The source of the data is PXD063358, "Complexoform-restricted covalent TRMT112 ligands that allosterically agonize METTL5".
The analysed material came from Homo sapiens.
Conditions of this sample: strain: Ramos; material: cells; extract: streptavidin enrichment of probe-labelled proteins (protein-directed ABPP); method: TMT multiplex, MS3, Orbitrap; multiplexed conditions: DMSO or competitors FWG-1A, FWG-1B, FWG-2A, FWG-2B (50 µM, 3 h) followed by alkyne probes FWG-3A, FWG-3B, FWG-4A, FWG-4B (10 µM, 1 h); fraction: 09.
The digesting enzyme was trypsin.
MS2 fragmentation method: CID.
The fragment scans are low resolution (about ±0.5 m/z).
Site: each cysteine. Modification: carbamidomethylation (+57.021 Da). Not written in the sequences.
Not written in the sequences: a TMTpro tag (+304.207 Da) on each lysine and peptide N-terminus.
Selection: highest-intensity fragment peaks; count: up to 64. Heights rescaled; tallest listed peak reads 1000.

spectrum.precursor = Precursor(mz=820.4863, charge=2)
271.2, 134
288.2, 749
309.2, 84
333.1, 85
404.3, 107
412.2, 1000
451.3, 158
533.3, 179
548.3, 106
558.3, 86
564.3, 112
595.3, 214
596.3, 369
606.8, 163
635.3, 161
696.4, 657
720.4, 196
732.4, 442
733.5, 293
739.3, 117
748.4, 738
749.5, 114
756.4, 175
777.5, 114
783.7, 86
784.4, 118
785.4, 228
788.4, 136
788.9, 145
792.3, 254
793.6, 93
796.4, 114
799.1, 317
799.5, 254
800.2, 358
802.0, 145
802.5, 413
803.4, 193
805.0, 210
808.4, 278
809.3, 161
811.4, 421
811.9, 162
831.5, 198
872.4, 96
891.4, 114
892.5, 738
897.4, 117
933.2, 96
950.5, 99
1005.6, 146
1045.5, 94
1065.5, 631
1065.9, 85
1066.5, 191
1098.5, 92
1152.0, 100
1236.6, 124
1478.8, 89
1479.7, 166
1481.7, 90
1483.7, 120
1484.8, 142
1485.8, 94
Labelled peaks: 892.5 (y6), 748.4 (b4), 811.4 (p-H2O++), 595.3 (y3), 720.4 (a4), 635.3 (b3), 451.3 (y1), 1005.6 (y7), 1236.6 (y9), 749.5 (b4 isotope), 777.5 (y5-H2O), 564.3 (b2), 404.3 (b1), 1045.5 (b7)
Candidate: VCALPTVSGK (prob. 0.98)
Molecular formula: C60[13C]14H128N14[15N]4O20S | Monoisotopic mass: 1638.9624 Da | Precursor mass error: -2.7 ppm | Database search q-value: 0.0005 | Source protein: M-phase inducer phosphatase 3 (CDC25C, P30307) | Observed mass: 1638.958 Da | Order taken from the database: P5-V7, S8-G9